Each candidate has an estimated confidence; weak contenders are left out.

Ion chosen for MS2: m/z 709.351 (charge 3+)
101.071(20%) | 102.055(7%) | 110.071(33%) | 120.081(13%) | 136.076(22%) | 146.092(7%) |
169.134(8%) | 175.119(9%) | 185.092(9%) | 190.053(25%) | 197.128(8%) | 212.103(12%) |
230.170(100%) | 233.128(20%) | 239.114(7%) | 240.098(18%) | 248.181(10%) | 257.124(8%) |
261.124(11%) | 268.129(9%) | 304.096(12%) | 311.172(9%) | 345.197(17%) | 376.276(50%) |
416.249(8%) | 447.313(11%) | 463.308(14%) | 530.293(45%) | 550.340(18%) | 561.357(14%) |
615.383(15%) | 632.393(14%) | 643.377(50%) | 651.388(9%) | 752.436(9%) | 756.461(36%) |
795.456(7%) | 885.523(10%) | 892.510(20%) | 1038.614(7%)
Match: [Acetyl]-M[Oxidation]NPVYSPGSSGVPYANAK[TMT6plex] (strong, 90%)
Modified residues: acetylation on the N-terminus, oxidation on M1 and a TMT 6/10/11-plex tag on K18
Intensity explained: 43%
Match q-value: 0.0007
From protein: Myelin-associated neurite-outgrowth inhibitor (FAM168B, A1KXE4)
Taxon: Homo sapiens
Precursor neutral mass: 2125.031 Da
Order not shown by the fragments: P3-V12
Ion assignments:
mz,ion
136.076,Imm-Y
190.053,b1
230.170,whole tag
240.098,b2-CH4SO
257.124,internal ANA
304.096,b2
311.172,internal NPV
376.276,y1
447.313,y2
561.357,y3
632.393,y4
795.456,y5
892.510,y6

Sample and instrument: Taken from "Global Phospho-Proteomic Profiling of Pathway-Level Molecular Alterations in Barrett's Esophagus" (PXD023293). The sample was prepared from Homo sapiens. Digestion of the proteins employed trypsin. These spectra were measured on Q Exactive HF-X. The software merged each recognised isotope cluster into one peak at charge 1.